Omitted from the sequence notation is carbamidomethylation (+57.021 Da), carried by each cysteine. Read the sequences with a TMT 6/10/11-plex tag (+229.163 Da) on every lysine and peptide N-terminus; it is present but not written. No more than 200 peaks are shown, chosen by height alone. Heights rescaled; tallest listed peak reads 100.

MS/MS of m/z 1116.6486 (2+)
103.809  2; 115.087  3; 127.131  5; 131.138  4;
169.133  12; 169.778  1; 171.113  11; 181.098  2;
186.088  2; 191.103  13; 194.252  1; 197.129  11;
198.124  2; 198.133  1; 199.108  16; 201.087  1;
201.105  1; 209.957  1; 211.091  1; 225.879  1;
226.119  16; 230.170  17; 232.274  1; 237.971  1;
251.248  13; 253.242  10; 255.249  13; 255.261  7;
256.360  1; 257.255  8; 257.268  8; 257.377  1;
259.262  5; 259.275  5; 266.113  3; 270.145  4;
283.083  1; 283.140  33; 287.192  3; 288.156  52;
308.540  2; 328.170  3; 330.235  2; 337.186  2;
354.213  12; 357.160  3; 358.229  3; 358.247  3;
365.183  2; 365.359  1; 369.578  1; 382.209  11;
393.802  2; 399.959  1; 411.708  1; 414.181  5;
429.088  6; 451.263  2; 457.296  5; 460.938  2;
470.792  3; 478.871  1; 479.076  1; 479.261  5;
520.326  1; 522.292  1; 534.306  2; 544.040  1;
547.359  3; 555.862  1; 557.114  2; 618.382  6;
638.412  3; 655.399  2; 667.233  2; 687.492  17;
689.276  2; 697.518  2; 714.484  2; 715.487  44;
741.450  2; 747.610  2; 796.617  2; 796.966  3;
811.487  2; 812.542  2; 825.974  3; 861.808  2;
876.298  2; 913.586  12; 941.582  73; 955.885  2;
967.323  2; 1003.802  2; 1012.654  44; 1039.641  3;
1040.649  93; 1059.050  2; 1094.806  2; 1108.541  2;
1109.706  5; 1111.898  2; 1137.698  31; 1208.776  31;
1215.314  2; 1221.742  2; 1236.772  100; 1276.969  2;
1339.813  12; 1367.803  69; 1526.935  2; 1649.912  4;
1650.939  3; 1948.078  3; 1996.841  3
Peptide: GAKPEVPVMPQGVPVPTA
Conf.: confident
Close rivals: none
Matched intensity: 78% | Bonds covered: 12 of 17 | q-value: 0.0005 | Protein match: DNA-(apurinic or apyrimidinic site) lyase (A0A3Q2DY75) | Organism: Cyprinodon variegatus | Neutral mass: 2231.283 Da
Fragment matches: b8 = 1236.772, b6 = 1040.649, b5 = 941.582, b9 = 1367.803, y3 = 288.156, a6 = 1012.654, b3 = 715.487, int. PQG = 283.140, a8 = 1208.776, b7 = 1137.698, a3 = 687.492, whole tag = 230.170, int. PT = 199.108, int. PQ = 226.119, y2 = 191.103, a5 = 913.586, int. VP-CO = 169.133, a9 = 1339.813, int. PT-CO = 171.113, int. VP = 197.129, int. PQGV = 382.209, a7 = 1109.706, int. MPQG = 414.181, int. PQGVP = 479.261, tag reporter = 127.131, tag reporter = 131.138, y3-H2O = 270.145, b2 = 358.229, int. PVM = 328.170, b11^2+ = 796.966, b1 = 287.192, int. MPQ = 357.160, int. QG = 186.088, int. PQ-CO = 198.124, b4 = 812.542, a2 = 330.235, int. PT-H2O = 181.098, int. AKPE = 655.399, int. PEVPV = 522.292, int. VP isotope = 198.133

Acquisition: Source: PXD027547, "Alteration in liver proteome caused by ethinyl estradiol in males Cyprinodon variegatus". The material is from Cyprinodon variegatus. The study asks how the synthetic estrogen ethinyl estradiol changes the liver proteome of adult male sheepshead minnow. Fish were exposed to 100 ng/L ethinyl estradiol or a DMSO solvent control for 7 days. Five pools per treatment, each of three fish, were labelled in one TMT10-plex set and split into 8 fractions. Sample details: run type: fraction series; material: liver; sex: male; TMT mix: 5 ethinyl estradiol 100 ng/L pools and 5 solvent control (DMSO) pools; time: 7 days exposure. The enzyme used for digestion was trypsin. Instrument: LTQ Orbitrap Elite.